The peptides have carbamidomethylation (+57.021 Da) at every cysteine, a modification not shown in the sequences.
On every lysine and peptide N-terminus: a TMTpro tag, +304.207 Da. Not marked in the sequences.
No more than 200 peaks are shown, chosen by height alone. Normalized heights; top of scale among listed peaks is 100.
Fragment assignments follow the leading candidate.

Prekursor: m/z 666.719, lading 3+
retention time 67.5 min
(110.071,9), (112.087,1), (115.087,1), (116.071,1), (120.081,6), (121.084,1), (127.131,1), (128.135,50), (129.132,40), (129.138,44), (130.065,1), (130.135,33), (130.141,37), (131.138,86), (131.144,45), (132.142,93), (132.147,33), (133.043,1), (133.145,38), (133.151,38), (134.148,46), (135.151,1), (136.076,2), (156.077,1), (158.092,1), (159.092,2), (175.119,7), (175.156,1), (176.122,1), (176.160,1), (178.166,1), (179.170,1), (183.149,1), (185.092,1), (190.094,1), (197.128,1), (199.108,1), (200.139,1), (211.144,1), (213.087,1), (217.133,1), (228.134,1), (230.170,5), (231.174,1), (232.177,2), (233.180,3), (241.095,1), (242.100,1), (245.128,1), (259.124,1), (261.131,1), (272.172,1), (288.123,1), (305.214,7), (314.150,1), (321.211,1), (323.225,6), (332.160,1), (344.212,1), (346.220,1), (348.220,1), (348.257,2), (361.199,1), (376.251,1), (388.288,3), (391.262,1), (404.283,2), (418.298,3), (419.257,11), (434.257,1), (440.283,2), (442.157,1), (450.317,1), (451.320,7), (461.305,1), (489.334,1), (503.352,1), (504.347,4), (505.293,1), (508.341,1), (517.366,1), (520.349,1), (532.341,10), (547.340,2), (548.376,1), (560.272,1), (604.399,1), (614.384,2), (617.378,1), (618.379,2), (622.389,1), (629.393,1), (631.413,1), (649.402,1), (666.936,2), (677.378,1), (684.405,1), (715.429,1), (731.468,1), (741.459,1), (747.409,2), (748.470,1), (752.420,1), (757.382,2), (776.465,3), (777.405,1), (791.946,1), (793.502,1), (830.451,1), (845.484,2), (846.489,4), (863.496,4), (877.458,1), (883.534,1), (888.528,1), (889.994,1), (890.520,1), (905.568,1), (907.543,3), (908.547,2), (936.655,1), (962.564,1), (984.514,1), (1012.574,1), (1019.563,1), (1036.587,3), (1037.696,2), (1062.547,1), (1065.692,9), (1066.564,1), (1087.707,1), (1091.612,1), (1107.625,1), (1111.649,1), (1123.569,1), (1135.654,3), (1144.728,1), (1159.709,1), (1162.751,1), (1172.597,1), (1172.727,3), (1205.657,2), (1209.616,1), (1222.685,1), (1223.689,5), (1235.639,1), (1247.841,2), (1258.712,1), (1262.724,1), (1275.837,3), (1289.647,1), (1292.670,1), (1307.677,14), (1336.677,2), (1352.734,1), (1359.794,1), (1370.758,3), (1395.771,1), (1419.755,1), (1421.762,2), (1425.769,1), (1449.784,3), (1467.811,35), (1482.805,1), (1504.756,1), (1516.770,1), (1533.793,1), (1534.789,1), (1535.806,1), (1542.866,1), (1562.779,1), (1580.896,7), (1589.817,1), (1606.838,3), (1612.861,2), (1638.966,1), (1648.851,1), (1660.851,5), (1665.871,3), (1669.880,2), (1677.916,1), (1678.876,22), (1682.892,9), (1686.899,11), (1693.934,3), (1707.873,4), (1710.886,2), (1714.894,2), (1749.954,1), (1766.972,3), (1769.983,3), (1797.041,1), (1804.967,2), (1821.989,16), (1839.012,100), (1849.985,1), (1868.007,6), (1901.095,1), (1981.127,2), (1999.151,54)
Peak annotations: 175.119 y1; 361.199 y2; 793.502 y3; 907.543 y4; 1036.587 y5; 1135.654 y6; 1222.685 y7; 419.257 b1; 532.341 b2; 629.393 b3; 776.465 b4; 863.496 b5; 962.564 b6; 1091.612 b7; 1205.657 b8; 158.092 y1-NH3; 890.520 y4-NH3; 1019.563 y5-NH3; 1352.734 y8-NH3; 1449.784 y9-NH3; 845.484 b5-H2O; 391.262 a1; 504.347 a2; 748.470 a4; 112.087 imm R-NH3; 120.081 imm F; 159.092 imm W; 305.214 intact tag; 127.131 reporter ion; 128.135 reporter ion; 129.132 reporter ion; 129.138 reporter ion; 130.135 reporter ion; 130.141 reporter ion; 131.138 reporter ion; 131.144 reporter ion; 132.142 reporter ion; 132.147 reporter ion; 133.145 reporter ion; 133.151 reporter ion; 134.148 reporter ion; 135.151 reporter ion; 121.084 imm F isotope; 176.122 y1 isotope; 908.547 y4 isotope
Proposed sequence: NLPFSVENKWR
Confidence: 90%
Other possibilities: none in contention
Mods: only the fixed ones
Chemical formula: C80[13C]14H146N20[15N]4O23
Calculated mass: 1997.1344 Da
Share of listed intensity explained: 58%
Bonds covered: 10 of 10
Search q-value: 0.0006

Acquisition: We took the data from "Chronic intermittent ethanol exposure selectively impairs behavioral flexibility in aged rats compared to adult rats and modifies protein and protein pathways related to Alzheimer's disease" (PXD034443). Biological source: Rattus norvegicus. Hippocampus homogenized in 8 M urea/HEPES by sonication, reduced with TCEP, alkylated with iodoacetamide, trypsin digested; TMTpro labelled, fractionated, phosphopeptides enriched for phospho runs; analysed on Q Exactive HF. Conditions of this sample: material: hippocampus; time: aged (70 weeks old at start); tmt mix: ethanol gavage and water gavage rats; fraction: 19. Protease for the digest: trypsin. Data were collected on Q Exactive HF.